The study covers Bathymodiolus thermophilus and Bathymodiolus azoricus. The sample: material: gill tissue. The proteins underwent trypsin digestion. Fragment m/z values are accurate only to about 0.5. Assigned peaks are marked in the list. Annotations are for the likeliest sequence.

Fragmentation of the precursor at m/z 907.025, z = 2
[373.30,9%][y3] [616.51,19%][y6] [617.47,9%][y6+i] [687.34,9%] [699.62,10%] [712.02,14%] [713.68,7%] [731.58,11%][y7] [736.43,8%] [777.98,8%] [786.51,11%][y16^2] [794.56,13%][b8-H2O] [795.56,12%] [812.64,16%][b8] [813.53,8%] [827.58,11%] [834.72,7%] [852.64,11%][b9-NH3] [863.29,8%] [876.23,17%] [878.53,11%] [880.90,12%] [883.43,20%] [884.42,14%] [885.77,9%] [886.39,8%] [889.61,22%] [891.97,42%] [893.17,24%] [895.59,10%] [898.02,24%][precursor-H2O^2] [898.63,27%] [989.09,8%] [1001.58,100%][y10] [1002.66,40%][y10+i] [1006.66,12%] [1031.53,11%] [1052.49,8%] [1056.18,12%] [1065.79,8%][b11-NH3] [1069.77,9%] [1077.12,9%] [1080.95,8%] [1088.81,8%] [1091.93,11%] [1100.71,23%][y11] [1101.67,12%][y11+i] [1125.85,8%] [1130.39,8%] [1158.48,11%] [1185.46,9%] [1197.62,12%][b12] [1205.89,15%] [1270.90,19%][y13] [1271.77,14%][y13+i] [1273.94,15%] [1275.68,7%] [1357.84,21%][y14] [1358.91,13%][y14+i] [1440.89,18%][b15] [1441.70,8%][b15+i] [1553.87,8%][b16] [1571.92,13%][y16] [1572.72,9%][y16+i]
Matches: {"QITLSGLVGNVDSGVILK": "99%"}
Chemical formula: C80H141N21O26
Calculated mass: 1812.0357 Da
Bond coverage: 9 of 17
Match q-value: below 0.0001
Order not shown by the fragments: Q1-I2, T3-L4, G6-L7, G9-V11, S13-V15, L17-K18